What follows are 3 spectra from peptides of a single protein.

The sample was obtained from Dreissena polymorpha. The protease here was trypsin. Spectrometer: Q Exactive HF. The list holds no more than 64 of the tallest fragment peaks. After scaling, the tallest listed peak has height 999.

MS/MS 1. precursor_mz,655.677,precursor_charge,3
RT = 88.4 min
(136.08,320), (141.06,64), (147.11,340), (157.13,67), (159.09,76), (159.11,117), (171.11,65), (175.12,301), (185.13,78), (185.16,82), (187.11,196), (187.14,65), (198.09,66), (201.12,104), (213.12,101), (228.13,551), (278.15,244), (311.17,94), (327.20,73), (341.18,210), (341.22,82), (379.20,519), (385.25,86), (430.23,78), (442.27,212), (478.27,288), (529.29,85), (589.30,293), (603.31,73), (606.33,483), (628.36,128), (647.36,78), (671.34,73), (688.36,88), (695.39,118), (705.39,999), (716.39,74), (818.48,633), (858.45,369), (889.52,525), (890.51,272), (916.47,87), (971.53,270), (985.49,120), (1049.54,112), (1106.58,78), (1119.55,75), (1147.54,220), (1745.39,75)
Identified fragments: 705.39: y6, 818.48: y7, 228.13: internal-VQ, 889.52: y8, 379.20: y3, 606.33: y5, 147.11: y1, 589.30: y5-NH3, 478.27: y4, 278.15: y2, 1147.54: b12, 442.27: b4, 187.11: internal-VS, 628.36: b6, 159.11: internal-VS-CO, 1049.54: y9, 201.12: internal-VT, 213.12: b4-NH3++, 688.36: y6-NH3, 916.47: b10, 529.29: b5, 430.23: b9++, 185.13: internal-AL, 1119.55: a12, 327.20: internal-VQV, 671.34: b14-H2O++, 157.13: internal-AL-CO
Peptide: KVDVSVSGSGC[+57.0215]ALVQVTMK - very high

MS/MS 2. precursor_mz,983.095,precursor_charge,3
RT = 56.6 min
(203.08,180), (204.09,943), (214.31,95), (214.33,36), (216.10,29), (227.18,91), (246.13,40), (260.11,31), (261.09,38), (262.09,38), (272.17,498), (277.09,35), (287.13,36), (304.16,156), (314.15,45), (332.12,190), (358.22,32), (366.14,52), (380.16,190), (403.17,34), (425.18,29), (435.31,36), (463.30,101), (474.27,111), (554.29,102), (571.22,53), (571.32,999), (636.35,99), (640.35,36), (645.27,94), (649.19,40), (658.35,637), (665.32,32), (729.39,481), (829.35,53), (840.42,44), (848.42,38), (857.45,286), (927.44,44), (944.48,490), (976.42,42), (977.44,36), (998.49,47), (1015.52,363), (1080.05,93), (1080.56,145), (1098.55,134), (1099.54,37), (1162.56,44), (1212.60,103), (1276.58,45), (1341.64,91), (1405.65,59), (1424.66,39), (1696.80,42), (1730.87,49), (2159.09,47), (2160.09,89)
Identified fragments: 571.32: y5, 658.35: y6, 944.48: y9, 729.39: y7, 1015.52: y10, 857.45: y8, 332.12: b3, 203.08: b2, 304.16: y2, 1098.55: y11-CH4SO, 474.27: y4, 1212.60: y12-CH4SO, 554.29: y5-NH3, 645.27: b7, 1341.64: y13-CH4SO, 1405.65: y13, 829.35: b9-H2O, 998.49: y10-NH3, 314.15: internal-AGGQ, 1276.58: y12, 840.42: y8-NH3, 927.44: y9-NH3, 1162.56: y11, 976.42: b10-H2O, 262.09: internal-NM[+15.9949], 261.09: internal-ME, 640.35: y6-H2O, 977.44: y17++, 287.13: y2-NH3, 277.09: internal-M[+15.9949]E, 403.17: b4, 216.10: internal-SQ
Peptide: AMEAGGQTTFC[+57.0215]LQM[+15.9949]ENM[+15.9949]ASQASPGIER - very high

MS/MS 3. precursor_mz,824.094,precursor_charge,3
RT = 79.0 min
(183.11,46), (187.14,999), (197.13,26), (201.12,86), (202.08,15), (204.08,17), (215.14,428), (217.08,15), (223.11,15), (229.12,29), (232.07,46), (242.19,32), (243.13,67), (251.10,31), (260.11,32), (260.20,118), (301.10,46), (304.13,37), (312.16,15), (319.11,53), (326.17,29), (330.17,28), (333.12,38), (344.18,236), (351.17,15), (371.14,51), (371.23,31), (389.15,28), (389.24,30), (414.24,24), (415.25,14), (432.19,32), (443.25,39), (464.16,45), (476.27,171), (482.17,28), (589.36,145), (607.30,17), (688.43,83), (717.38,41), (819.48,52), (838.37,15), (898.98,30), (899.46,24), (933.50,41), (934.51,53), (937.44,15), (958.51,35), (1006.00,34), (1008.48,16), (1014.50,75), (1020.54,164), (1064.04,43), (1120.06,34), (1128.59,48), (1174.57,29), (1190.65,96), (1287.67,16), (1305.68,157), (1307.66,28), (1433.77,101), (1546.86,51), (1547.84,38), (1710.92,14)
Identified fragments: 187.14: a2, 215.14: b2, 344.18: b3, 476.27: y4, 1020.54: y9, 1305.68: y12, 589.36: y5, 260.20: y2, 1433.77: y13, 1190.65: y11, 201.12: internal-IS, 688.43: y6, 1014.50: y18++, 243.13: internal-LE, 934.51: y17++, 319.11: internal-C[+57.0215]AS, 819.48: y7, 1546.86: y14, 371.14: internal-EVC[+57.0215]-H2O, 1128.59: y20++, 183.11: internal-IS-H2O, 232.07: internal-C[+57.0215]A, 301.10: internal-C[+57.0215]AS-H2O, 1064.04: y19++, 933.50: y8, 717.38: y13++, 443.25: b4, 333.12: internal-SNM, 1006.00: y18-NH3++, 1120.06: y20-NH3++, 260.11: internal-VC[+57.0215], 242.19: y2-H2O, 432.19: internal-SNMV, 251.10: internal-SY, 371.23: y3-H2O, 898.98: y16++, 389.24: y3, 326.17: b3-H2O, 229.12: internal-EV, 389.15: internal-EVC[+57.0215], 482.17: internal-C[+57.0215]ASY, 330.17: internal-ISE, 197.13: b2-H2O, 414.24: internal-LKDG, 204.08: internal-C[+57.0215]A-CO, 1287.67: y12-H2O, 202.08: internal-SN, 312.16: internal-ISE-H2O, 223.11: internal-SY-CO, 217.08: internal-SE
Peptide: TLEVC[+57.0215]ASYLKDGISNMVISEIK - very high

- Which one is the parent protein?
  Alpha-2-macroglobulin (DPMN_107739, A0A9D4K7I7).